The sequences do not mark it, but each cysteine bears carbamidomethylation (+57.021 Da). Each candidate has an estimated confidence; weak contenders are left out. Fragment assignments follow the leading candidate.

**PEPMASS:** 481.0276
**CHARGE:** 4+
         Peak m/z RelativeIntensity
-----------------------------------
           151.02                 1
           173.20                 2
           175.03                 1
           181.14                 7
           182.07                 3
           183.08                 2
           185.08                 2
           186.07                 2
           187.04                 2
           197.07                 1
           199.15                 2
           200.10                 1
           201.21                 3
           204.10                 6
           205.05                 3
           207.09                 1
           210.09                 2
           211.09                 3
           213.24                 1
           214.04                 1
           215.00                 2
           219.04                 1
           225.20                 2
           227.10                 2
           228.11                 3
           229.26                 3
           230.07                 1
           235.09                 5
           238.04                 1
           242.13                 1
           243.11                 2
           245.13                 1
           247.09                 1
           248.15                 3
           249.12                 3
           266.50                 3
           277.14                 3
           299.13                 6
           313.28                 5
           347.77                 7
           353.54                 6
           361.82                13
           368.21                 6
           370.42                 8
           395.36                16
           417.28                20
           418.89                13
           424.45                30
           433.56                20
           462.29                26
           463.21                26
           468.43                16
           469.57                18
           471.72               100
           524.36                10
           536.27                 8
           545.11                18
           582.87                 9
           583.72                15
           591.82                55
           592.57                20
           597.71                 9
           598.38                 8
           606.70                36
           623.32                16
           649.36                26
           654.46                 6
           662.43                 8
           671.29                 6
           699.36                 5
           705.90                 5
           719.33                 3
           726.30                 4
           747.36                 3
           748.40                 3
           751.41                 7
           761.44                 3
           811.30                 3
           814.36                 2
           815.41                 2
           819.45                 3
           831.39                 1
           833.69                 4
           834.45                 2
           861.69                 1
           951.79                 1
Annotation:
591.82: y10++
417.28: y7++
545.11: b9++
623.32: y5
395.36: y3
418.89: b7++
524.36: y4
582.87: y10-H2O++
181.14: y1
833.69: y7
Shortlist:
* K(+4.03)HLEINPDHPIVETLR(+6.02) (0.99)
PTMs: a SILAC label on K1 and a heavy SILAC label on R16
Chemical formula: C79[13C]6H135[2H]4N25O25
Precursor mass error: -0.7 ppm
Matched intensity: 23%
Bond coverage: 7 of 15
From protein: Heat shock protein HSP 90-beta (HSP90AB1, P08238)
Organism: Homo sapiens
Neutral mass: 1920.081 Da

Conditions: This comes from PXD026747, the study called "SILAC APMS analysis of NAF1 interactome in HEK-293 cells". This sample is of Homo sapiens origin. Sample details: strain: Flp-In T-REx 293; material: cells; time: 3 h induction. The protease here was trypsin. Instrument of acquisition: LTQ Orbitrap Elite. The fragment scans are low resolution (about ±0.5 m/z).